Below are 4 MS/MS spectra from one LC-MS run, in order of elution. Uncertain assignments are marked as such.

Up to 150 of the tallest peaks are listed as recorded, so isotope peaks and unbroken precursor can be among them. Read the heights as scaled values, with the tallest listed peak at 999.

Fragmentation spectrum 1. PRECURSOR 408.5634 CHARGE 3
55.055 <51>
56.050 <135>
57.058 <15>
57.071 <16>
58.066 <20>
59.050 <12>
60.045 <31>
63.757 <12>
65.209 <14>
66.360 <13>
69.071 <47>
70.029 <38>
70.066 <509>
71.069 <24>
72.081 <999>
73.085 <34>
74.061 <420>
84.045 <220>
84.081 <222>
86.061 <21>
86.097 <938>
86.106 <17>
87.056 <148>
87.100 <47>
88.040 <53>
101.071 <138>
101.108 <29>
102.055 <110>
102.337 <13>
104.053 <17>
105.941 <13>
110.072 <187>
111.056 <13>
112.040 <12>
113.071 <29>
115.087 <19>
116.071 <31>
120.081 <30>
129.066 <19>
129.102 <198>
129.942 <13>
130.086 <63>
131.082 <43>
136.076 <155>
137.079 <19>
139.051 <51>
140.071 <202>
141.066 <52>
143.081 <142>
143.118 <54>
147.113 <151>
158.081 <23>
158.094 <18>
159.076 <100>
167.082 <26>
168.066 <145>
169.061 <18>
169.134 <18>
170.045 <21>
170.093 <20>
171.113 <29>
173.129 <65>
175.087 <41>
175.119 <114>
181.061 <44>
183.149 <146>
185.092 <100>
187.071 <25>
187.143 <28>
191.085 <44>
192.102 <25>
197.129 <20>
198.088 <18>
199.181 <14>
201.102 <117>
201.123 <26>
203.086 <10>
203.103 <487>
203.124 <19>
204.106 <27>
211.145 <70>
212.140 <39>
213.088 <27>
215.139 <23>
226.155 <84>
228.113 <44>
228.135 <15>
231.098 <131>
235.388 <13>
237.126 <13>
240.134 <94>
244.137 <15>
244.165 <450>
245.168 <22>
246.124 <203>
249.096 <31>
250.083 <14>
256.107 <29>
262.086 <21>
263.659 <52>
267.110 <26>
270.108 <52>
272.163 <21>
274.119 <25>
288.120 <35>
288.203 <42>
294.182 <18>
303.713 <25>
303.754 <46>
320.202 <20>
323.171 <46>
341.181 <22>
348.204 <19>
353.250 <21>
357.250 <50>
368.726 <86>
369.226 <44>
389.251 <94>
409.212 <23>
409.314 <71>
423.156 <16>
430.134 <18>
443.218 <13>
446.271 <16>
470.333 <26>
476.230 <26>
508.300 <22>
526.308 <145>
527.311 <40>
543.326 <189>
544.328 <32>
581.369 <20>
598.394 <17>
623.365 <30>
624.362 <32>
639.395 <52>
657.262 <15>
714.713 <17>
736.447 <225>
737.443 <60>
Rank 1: TEGTVPLHTLR, probability 95%
Chemical formula: C53H90N16O17
Theoretical neutral mass: 1222.6670 Da
Cleavages seen: 8 of 10
Interpreted peaks: 72.081 is immonium V, 86.097 is immonium L/I, 70.066 is immonium P, 203.103 is a2, 74.061 is a1, 736.447 is y6, 84.045 is immonium E-H2O, 110.072 is immonium H, 183.149 is int. PL-CO, 526.308 is y4, 231.098 is b2, 175.119 is y1, 102.055 is immonium E, 159.076 is int. GT, 389.251 is y3, 368.726 is y6++, 211.145 is int. PL, 173.129 is int. TV-CO, 270.108 is b3-H2O, 141.066 is int. GT-H2O, 263.659 is y4++, 639.395 is y5, 87.100 is immonium L/I 13C, 369.226 is y6++ 13C, 131.082 is int. GT-CO, 288.203 is y2, 527.311 is y4 13C, 288.120 is b3, 73.085 is immonium V 13C, 187.143 is int. TL-CO, 204.106 is a2 13C, 213.088 is b2-H2O, 201.123 is int. TV, 187.071 is int. EG, 71.069 is immonium P 13C, 215.139 is int. TL, 508.300 is y4-H2O, 320.202 is y5++, 197.129 is int. VP, 348.204 is int. PLH, 169.061 is int. EG-H2O, 169.134 is int. VP-CO, 158.094 is y1-NH3

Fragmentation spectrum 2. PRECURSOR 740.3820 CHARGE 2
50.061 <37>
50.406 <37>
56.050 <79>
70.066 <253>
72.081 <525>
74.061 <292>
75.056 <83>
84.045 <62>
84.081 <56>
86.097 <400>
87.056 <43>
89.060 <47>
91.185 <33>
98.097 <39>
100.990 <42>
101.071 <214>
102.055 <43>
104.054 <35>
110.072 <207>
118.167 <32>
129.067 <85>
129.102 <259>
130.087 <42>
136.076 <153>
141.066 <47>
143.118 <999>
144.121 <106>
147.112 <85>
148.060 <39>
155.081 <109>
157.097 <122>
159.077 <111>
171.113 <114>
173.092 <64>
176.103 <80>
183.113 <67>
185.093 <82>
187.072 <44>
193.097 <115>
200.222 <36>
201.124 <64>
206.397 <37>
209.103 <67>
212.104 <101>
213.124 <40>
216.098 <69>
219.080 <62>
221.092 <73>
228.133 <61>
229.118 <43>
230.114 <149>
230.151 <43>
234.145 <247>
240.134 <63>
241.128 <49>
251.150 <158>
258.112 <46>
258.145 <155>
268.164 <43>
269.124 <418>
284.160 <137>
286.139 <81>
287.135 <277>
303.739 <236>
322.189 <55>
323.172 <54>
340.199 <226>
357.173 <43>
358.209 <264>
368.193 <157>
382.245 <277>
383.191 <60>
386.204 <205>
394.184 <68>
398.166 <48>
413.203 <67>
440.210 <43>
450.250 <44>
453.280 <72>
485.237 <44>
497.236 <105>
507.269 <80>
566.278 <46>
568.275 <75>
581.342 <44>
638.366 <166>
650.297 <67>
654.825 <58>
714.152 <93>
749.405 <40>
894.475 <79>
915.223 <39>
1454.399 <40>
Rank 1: GATGVEAGAQGGAAHLL, probability 99%
Chemical formula: C62H102N20O22
Theoretical neutral mass: 1478.7478 Da
Cleavages seen: 9 of 16
Interpreted peaks: 72.081 is immonium V, 269.124 is b4-H2O, 86.097 is immonium L/I, 74.061 is immonium T, 382.245 is y3, 287.135 is b4, 358.209 is a5, 101.071 is a2, 110.072 is immonium H, 386.204 is b5, 638.366 is y7, 368.193 is b5-H2O, 258.145 is int. TGV, 230.114 is b3, 497.236 is b6-H2O, 212.104 is b3-H2O, 129.067 is b2, 286.139 is int. GVE, 894.475 is y10, 568.275 is b7-H2O, 453.280 is y4, 240.134 is int. TGV-H2O, 84.045 is immonium E-H2O, 322.189 is int. AHL, 581.342 is y6, 102.055 is immonium E, 749.405 is y8-NH3

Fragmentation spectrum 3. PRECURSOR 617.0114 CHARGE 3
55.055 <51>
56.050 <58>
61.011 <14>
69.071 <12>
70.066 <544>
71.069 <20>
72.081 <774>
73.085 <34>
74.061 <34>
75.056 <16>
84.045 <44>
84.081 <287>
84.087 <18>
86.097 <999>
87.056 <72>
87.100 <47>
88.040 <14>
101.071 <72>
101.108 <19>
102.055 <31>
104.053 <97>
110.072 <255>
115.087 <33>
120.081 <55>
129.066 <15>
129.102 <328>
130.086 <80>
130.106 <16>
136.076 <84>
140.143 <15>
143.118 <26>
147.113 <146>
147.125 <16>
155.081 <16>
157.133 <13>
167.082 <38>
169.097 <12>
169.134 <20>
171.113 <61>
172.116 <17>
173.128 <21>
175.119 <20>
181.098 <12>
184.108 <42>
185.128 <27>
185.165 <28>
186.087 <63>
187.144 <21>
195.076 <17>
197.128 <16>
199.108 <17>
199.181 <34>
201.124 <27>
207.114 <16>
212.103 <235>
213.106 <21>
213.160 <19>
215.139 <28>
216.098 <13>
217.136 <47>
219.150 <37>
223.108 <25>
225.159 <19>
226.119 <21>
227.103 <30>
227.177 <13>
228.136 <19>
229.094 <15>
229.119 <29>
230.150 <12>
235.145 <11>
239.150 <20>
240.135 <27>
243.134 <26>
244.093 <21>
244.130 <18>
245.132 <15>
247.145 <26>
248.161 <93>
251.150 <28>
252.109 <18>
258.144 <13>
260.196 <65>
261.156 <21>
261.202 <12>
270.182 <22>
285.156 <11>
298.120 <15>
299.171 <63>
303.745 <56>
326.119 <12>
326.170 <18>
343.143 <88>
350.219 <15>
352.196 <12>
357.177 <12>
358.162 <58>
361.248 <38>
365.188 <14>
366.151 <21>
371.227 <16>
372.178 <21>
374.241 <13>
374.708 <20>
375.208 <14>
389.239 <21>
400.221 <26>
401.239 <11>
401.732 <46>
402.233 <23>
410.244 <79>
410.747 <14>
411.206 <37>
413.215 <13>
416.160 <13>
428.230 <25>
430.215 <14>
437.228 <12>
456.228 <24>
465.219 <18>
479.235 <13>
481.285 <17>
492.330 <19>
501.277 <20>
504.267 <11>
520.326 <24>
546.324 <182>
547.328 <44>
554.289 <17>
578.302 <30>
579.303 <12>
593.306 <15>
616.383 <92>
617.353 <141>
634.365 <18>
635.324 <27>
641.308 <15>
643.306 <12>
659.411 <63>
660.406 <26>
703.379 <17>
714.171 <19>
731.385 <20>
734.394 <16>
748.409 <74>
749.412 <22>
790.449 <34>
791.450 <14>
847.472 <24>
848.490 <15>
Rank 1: LGVLHNNVPNMIGQITK with an M+1 precursor, probability 99%
Chemical formula: C81H138N24O23S
Theoretical neutral mass: 1847.0087 Da
Cleavages seen: 12 of 16
Interpreted peaks: 86.097 is immonium L/I, 72.081 is immonium V, 70.066 is immonium P, 129.102 is y1-H2O, 84.081 is immonium K-NH3, 110.072 is immonium H, 212.103 is int. PN, 546.324 is y5, 147.113 is y1, 104.053 is immonium M, 248.161 is y2, 343.143 is int. PNM, 130.086 is y1-NH3, 748.409 is b7, 101.071 is immonium Q, 87.056 is immonium N, 186.087 is int. GQ, 659.411 is y6, 299.171 is int. IGQ, 171.113 is b2, 87.100 is immonium L/I 13C, 217.136 is int. MI-CO, 84.045 is immonium Q-NH3, 547.328 is y5 13C, 184.108 is int. PN-CO, 361.248 is y3, 74.061 is y1++, 790.449 is y7, 73.085 is immonium V 13C, 251.150 is int. LH, 185.165 is int. VL-CO, 215.139 is int. IT, 400.221 is int. GQIT, 143.118 is a2, 847.472 is b8, 456.228 is int. PNMI, 520.326 is b5, 270.182 is b3, 749.412 is b7 13C, 213.106 is int. PN 13C, 366.151 is int. HNN, 187.144 is int. IT-CO, 169.134 is int. VP-CO, 501.277 is y9++, 71.069 is immonium P 13C, 374.708 is b7++, 731.385 is b7-NH3, 213.160 is int. VL, 101.108 is immonium K, 492.330 is a5, 634.365 is b6, 252.109 is int. HN, 465.219 is int. HNNV, 172.116 is b2 13C, 197.128 is int. VP, 130.106 is y1-H2O 13C, 641.308 is int. PNMIGQ, 245.132 is int. MI, 350.219 is int. VLH, 229.094 is int. NN, 375.208 is b7++ 13C, 791.450 is y7 13C, 430.215 is int. MIGQ, 479.235 is int. LHNN, 230.150 is y2-H2O

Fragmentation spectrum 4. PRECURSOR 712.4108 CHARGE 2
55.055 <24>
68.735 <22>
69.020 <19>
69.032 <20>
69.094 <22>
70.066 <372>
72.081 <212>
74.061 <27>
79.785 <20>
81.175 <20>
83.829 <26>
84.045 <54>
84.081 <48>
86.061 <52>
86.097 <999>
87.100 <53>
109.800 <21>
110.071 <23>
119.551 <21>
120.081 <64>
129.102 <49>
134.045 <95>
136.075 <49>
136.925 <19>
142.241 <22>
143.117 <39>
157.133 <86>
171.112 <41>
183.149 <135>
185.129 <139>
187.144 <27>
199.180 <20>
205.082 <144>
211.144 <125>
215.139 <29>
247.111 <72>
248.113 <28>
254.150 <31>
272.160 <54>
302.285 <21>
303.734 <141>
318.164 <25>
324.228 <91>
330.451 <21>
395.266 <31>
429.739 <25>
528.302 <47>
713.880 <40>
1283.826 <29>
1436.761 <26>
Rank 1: GLTLNNGILPILAD, probability 65%
Interpreted peaks: 86.097 is immonium L/I, 70.066 is immonium P, 205.082 is y2, 185.129 is int. LA, 183.149 is int. LP-CO, 211.144 is int. LP, 134.045 is y1, 324.228 is int. ILP, 157.133 is int. LA-CO, 272.160 is b3, 87.100 is immonium L/I 13C, 528.302 is y5, 171.112 is b2, 143.117 is a2, 254.150 is b3-H2O, 395.266 is int. PILA, 215.139 is int. LT, 187.144 is int. LT-CO, 74.061 is immonium T, 318.164 is y3

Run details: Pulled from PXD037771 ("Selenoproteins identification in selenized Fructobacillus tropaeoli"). The sample analysed here came from Fructobacillus tropaeoli. The sample: strain: CRL 2034; material: cell-free extract; medium: MRSf; time: 24 h growth; extract: size-exclusion chromatography selenium peak fraction, trypsin digest. The digesting enzyme was trypsin. Peptides were fragmented with HCD and the spectra were recorded on Q Exactive HF.